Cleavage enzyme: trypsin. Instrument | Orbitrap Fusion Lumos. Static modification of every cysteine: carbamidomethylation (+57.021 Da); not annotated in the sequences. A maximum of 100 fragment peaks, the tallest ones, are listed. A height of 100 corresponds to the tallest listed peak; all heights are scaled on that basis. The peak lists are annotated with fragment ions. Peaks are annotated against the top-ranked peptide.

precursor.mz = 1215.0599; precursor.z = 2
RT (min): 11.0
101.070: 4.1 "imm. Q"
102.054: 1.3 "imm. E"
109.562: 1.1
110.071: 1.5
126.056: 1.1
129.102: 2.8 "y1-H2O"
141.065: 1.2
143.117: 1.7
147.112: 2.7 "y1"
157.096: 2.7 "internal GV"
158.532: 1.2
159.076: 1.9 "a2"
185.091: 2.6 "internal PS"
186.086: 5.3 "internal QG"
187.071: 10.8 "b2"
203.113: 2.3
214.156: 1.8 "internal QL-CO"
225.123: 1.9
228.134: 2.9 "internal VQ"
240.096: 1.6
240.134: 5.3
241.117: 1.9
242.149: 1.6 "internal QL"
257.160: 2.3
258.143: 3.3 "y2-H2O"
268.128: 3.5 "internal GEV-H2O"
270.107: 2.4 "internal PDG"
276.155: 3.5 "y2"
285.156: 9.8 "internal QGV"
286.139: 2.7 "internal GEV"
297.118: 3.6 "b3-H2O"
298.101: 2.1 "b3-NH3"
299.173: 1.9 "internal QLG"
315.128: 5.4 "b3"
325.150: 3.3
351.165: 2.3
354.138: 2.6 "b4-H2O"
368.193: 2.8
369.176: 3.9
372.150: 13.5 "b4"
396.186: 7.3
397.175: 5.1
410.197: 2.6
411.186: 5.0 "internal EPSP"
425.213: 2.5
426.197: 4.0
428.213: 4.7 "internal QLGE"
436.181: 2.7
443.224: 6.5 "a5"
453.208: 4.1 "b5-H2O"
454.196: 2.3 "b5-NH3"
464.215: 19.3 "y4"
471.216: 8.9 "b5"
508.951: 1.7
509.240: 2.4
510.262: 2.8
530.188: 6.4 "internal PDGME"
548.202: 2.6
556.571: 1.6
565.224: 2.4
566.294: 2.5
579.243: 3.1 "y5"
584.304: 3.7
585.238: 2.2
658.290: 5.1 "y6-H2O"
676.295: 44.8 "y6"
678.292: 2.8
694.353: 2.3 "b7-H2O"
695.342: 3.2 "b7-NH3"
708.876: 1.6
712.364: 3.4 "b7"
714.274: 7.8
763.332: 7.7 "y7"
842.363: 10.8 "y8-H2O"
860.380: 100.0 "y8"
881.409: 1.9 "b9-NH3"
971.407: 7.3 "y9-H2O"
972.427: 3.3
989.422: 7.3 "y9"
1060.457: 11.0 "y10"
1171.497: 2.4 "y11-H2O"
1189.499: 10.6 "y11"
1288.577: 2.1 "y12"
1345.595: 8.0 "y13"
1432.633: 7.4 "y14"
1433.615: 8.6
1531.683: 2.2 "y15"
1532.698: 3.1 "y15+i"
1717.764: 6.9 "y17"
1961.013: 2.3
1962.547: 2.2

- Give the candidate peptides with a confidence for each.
  GEQGVQLGEVSGVEAEPSPDGMEK (probable, 95%)